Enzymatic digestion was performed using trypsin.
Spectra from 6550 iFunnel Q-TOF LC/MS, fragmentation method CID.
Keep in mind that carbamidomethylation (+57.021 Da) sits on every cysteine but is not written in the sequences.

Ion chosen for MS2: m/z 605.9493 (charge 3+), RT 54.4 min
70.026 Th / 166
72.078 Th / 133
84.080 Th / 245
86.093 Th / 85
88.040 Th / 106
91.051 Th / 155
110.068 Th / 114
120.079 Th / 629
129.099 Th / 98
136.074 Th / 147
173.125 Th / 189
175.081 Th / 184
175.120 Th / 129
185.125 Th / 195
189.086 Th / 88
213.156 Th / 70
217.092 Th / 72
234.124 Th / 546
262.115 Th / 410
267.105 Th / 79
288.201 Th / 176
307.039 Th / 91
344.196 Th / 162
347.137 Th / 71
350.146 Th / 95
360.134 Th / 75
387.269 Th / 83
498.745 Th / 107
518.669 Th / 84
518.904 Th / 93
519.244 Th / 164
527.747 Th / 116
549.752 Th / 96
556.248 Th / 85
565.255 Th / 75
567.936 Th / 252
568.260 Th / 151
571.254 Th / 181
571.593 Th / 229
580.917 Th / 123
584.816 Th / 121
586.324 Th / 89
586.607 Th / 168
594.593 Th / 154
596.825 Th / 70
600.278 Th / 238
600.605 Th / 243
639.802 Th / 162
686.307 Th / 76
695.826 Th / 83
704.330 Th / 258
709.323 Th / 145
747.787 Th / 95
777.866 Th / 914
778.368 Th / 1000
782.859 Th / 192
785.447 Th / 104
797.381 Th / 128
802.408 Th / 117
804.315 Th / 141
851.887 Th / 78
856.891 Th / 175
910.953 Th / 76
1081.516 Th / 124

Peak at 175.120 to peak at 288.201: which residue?
The separation is 113.081, consistent with leucine or isoleucine (L/I) at residue mass 113.084.

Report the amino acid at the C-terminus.
R = arginine.

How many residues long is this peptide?
Residue count: 14.

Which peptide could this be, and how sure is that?
  NFFEEHLHTDEEIR [0.99]

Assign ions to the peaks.
175.120 -> y(1)+, 288.201 -> y(2)+, 639.802 -> y(10)++, 704.330 -> y(11)++, 777.866 -> y(12)++, 567.936 -> y(13)+++, 262.115 -> b(2)+, 804.315 -> b(6)+, 527.747 -> b(8)++, 695.826 -> y(11)-NH3++, 234.124 -> a(2)+, 600.278 -> p-NH3+++, 88.040 -> immonium D, 120.079 -> immonium F, 778.368 -> y(12)++ 13C